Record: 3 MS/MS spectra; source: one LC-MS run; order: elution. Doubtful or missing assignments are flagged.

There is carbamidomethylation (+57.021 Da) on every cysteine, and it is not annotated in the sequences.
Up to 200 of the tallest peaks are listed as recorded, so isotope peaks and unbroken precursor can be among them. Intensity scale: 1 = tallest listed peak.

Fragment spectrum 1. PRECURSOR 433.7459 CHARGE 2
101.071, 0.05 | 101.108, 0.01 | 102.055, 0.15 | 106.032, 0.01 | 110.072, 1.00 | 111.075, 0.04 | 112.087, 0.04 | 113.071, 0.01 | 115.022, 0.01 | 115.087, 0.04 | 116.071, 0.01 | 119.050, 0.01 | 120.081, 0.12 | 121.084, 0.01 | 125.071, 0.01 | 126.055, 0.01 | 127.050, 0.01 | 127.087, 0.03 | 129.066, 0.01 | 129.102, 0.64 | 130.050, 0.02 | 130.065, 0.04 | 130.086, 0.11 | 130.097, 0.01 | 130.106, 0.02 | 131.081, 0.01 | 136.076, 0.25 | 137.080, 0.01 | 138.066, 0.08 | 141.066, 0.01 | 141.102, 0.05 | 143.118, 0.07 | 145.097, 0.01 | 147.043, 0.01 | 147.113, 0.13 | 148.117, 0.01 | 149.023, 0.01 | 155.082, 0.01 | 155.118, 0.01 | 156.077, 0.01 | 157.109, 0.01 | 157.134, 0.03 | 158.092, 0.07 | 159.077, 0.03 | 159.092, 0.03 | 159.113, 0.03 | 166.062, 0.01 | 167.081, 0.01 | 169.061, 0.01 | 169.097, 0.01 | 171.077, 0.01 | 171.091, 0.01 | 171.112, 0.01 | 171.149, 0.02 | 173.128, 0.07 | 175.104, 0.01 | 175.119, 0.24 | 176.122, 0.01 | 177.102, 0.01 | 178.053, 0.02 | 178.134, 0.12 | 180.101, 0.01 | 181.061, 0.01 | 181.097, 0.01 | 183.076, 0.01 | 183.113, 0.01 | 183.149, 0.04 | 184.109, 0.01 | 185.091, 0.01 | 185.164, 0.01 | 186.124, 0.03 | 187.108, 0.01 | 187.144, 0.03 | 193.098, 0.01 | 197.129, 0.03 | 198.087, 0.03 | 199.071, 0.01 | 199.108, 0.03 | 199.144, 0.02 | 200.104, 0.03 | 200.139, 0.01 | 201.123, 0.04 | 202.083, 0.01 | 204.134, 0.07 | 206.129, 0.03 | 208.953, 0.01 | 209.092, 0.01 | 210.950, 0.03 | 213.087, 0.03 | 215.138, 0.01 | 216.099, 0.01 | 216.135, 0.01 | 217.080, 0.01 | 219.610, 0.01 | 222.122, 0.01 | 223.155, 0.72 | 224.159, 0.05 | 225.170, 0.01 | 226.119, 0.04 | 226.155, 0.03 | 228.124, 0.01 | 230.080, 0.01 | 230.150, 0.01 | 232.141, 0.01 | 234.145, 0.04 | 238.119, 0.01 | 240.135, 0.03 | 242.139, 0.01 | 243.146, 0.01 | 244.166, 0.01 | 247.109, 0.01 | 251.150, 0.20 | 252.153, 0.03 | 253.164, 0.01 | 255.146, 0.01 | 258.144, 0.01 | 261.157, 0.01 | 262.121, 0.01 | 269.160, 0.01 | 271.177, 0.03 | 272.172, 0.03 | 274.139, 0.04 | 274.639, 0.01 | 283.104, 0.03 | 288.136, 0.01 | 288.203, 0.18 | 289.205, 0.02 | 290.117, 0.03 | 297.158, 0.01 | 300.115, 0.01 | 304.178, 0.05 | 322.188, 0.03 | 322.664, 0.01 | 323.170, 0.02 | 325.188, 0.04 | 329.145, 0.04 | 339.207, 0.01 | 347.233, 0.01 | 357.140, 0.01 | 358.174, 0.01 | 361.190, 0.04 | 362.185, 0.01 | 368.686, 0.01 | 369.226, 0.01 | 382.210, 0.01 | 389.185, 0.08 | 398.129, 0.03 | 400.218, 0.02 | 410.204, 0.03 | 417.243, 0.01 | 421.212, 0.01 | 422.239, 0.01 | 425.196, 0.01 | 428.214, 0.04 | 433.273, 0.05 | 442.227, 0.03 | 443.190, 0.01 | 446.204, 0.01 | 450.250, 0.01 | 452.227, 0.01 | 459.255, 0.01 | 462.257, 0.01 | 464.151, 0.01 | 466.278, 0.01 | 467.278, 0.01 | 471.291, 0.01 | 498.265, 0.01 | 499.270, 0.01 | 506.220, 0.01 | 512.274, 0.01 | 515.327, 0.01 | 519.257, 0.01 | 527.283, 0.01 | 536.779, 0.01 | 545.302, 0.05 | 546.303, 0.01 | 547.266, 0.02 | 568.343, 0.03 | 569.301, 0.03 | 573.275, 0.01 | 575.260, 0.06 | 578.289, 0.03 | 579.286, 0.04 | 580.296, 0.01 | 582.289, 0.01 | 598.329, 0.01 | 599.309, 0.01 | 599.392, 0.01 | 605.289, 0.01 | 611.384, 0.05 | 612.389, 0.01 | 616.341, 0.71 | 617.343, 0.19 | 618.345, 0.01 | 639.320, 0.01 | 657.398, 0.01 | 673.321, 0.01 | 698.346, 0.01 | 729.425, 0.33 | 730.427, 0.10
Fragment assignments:
175.12,y1
288.20,y2
417.24,y3
545.30,y4
616.34,y5
729.43,y6
251.15,b2
322.19,b3
450.25,b4
579.29,b5
157.11,y1-18
158.09,y1-17
271.18,y2-17
400.22,y3-17
598.33,y5-18
599.31,y5-17
304.18,b3-18
223.16,a2
200.10,int(AQ)
329.15,int(AQE)
442.23,int(IAQE)
101.07,Imm-Q
102.06,Imm-E
110.07,Imm-H
112.09,Imm-R-17
111.08,Imm-H+i
176.12,y1+i
224.16,a2+i
252.15,b2+i
289.21,y2+i
546.30,y4+i
617.34,y5+i
618.35,y5+2i
730.43,y6+i
Top candidate: HIAQELR - 50% / HLAQELR - 50%
Leucine and isoleucine cannot be told apart here.

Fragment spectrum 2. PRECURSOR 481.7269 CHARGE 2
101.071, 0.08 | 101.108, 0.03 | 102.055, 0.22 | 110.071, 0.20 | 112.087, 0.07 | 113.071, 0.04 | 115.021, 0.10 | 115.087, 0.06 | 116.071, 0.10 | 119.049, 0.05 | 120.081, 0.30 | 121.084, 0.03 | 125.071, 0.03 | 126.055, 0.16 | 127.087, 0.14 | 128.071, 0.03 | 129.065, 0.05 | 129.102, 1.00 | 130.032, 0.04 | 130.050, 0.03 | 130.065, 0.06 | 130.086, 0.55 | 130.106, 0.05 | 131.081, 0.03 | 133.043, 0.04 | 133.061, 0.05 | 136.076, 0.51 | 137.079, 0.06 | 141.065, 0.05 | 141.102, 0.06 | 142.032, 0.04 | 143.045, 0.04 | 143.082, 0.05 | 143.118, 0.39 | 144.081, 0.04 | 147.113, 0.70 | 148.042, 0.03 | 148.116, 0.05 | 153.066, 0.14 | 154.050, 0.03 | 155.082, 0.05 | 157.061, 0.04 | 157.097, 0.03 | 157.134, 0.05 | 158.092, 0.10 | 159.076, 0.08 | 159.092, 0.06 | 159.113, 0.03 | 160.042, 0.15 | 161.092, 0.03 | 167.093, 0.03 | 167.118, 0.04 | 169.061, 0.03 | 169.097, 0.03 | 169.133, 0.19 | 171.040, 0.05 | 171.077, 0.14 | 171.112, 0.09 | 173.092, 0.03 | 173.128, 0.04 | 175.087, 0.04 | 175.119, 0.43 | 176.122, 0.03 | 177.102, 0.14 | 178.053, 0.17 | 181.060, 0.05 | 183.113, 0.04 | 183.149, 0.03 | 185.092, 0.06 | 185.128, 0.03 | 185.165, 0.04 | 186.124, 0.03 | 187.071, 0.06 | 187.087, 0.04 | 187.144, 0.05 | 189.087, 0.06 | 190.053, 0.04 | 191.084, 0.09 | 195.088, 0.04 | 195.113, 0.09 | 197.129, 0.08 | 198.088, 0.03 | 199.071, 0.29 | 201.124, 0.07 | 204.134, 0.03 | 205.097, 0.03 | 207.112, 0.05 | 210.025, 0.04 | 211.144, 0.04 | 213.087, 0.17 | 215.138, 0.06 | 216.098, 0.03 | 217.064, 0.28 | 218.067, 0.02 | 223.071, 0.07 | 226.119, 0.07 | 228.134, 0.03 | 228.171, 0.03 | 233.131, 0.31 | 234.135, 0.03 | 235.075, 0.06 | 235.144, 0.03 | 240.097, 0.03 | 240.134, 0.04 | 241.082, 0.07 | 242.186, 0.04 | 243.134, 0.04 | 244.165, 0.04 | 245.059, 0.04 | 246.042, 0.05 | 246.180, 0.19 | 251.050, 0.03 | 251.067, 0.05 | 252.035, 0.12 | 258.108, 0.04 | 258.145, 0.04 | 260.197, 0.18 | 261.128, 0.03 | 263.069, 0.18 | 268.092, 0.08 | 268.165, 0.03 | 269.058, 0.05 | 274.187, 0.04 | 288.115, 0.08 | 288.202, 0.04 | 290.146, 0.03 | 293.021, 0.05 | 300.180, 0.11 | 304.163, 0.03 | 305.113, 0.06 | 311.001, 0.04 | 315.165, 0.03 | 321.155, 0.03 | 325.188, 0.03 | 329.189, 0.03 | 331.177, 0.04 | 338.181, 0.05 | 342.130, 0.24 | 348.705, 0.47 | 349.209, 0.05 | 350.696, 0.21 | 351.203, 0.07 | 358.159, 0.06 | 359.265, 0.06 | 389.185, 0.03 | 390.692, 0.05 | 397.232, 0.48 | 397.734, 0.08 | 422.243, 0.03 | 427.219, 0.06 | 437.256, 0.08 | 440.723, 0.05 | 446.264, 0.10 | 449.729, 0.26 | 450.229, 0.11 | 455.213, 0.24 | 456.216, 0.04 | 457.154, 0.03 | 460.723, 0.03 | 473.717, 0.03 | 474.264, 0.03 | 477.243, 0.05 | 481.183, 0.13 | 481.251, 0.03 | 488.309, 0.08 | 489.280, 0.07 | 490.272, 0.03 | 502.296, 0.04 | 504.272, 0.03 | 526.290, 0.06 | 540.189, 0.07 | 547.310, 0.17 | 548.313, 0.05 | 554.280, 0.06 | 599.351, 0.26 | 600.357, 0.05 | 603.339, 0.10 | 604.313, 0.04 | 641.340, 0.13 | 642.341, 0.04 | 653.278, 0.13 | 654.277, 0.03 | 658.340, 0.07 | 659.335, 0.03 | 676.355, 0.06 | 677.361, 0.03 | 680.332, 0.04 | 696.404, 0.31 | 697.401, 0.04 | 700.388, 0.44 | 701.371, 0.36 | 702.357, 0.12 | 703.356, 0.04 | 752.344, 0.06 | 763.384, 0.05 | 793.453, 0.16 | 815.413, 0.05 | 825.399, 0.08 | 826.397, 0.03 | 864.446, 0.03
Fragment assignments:
147.11,y1
246.18,y2
359.27,y3
488.31,y4
603.34,y5
700.39,y6
350.70,y6^2
815.41,y7
263.07,b2
129.10,y1-18
130.09,y1-17
228.17,y2-18
199.07,b2-64
245.06,b2-18
653.28,b6-64
752.34,b7-64
235.08,a2
449.73,parent-64^2
101.11,Imm-K
102.06,Imm-E
148.12,y1+i
450.23,parent-64^2+i
654.28,b6-64+i
Top candidate: M(+15.99)DPDELVK - 99%
Calculated monoisotopic mass: 961.4426 Da
Error: -3.5 ppm
Cleavages seen: 7 of 7

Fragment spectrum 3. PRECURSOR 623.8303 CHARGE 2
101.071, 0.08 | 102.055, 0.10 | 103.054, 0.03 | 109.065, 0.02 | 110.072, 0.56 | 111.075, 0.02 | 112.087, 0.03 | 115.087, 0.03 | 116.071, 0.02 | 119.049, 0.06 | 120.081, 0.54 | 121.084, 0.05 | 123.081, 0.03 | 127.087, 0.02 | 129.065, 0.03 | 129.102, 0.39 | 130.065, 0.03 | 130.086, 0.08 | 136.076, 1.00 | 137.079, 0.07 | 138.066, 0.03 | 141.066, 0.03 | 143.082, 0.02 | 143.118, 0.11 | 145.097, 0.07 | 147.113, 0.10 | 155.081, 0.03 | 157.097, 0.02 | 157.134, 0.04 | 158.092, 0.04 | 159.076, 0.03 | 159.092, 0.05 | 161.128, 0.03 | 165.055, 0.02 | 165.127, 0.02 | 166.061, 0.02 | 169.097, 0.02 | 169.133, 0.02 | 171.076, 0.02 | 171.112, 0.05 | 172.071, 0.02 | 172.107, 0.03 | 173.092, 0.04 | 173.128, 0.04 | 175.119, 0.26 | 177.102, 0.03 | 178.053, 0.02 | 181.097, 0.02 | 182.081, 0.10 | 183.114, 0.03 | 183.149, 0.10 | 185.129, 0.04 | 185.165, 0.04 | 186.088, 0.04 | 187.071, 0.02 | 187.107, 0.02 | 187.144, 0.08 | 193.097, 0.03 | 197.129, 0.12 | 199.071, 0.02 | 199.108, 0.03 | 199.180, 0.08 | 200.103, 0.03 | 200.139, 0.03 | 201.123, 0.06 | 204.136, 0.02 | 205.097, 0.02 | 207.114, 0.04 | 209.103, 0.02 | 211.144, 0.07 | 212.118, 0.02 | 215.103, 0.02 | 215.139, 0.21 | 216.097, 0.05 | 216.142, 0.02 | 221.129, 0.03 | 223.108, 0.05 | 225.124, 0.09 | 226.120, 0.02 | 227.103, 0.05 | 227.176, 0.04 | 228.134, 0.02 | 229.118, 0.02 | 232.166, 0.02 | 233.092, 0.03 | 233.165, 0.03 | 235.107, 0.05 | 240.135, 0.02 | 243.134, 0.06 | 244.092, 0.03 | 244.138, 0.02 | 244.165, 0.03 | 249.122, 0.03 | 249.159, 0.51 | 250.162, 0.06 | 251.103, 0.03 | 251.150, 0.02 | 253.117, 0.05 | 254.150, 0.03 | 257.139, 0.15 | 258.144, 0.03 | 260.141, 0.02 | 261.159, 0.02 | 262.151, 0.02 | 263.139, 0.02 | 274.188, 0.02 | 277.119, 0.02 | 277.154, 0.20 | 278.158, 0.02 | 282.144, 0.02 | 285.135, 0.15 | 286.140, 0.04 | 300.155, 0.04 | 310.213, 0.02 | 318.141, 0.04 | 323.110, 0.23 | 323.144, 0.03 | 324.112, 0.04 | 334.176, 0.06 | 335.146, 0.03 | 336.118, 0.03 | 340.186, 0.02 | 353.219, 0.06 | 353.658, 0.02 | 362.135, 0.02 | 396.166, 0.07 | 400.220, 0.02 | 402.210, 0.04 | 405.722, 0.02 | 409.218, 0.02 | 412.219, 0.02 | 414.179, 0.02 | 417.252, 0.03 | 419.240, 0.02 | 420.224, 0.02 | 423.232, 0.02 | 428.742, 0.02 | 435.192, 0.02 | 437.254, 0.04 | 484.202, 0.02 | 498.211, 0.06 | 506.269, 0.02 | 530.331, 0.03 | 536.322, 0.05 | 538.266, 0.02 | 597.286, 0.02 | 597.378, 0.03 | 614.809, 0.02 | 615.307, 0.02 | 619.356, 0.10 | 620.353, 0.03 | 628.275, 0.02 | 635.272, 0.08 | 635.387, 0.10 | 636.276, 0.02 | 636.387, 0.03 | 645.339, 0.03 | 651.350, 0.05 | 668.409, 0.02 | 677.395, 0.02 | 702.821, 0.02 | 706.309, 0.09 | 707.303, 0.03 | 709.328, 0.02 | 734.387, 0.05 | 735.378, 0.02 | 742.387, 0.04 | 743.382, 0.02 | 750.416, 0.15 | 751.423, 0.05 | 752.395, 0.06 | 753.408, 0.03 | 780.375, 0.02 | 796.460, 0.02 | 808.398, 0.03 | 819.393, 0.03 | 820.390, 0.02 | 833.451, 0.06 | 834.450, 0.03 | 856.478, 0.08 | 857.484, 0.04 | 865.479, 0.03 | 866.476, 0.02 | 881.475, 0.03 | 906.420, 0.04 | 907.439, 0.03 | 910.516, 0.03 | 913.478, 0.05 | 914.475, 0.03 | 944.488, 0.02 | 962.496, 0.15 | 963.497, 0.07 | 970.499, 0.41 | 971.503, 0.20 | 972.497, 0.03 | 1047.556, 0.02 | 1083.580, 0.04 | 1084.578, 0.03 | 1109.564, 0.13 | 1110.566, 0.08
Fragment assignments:
175.12,y1
274.19,y2
437.25,y3
536.32,y4
635.39,y5
750.42,y6
913.48,y7
970.50,y8
1083.58,y9
277.15,b2
334.18,b3
158.09,y1-17
419.24,y3-18
420.22,y3-17
249.16,a2
336.12,int(GYD)
112.09,Imm-R-17
136.08,Imm-Y
137.08,Imm-Y+i
250.16,a2+i
278.16,b2+i
636.39,y5+i
751.42,y6+i
914.48,y7+i
971.50,y8+i
972.50,y8+2i
1084.58,y9+i
Top candidate: YLGYDVVYVR - 90%
Calculated monoisotopic mass: 1245.6394 Da
Error: +5.3 ppm
Cleavages seen: 9 of 9

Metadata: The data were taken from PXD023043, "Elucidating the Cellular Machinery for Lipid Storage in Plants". This one is from Nicotiana benthamiana. Leaf lysate GFP-Trap affinity capture, SDS elution, stacking-gel concentration, reduction/alkylation, in-gel trypsin digestion; nanoLC (EASY-nLC 1000, PepMap C18) MS/MS on Q Exactive. Sample details: material: leaf GFP affinity capture eluate; extract: GFP-Trap pull-down, in-gel trypsin digest. enzyme=trypsin. MS instrument: Q Exactive.